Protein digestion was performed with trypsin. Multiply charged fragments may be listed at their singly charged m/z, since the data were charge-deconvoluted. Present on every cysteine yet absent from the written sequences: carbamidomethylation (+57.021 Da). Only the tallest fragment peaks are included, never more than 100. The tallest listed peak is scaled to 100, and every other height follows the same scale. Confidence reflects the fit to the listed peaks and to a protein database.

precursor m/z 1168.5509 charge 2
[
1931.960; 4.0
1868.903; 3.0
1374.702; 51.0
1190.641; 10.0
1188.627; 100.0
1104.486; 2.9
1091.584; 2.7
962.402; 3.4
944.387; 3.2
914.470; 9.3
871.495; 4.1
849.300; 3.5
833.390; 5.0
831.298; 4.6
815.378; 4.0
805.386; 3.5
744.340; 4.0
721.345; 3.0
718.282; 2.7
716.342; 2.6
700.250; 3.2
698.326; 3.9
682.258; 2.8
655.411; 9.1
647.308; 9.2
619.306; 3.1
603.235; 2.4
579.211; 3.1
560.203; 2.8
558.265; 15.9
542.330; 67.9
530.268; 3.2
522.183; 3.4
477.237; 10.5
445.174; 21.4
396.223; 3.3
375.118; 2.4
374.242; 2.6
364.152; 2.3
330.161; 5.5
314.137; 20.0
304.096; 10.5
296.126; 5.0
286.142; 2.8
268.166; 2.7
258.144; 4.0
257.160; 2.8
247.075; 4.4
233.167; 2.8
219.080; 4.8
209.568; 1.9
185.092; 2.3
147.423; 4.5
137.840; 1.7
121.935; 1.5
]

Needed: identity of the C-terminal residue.
Lysine, K.

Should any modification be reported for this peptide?
No, there is none to report.

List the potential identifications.
DMGTPSEMIWPGYSELPAVQK
Posterior probability: 99%

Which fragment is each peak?
374.24 is y3, 542.33 is y5, 655.41 is y6, 871.50 is y8, 1091.58 is y10, 1188.63 is y11, 1374.70 is y12, 1931.96 is y17, 247.08 is b2, 304.10 is b3, 718.28 is b7, 849.30 is b8, 962.40 is b9, 257.16 is y2-H2O, 258.14 is y2-NH3, 700.25 is b7-H2O, 831.30 is b8-H2O, 944.39 is b9-H2O, 219.08 is a2, 185.09 is internal PS, 268.17 is internal PAV, 286.14 is internal TPS, 296.13 is internal PSE-H2O, 314.14 is internal PSE, 396.22 is internal PAVQ, 445.17 is internal PSEM, 647.31 is internal PGYSEL, 744.34 is internal PSEMIW

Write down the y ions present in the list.
y3, y5, y6, y8, y10, y11, y12 and y17.

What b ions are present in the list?
b2, b3, b7, b8 and b9.

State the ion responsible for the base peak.
The peak at m/z 1188.627 comes from y11, that is, the last 11 residues (PGYSELPAVQK), charge 1+.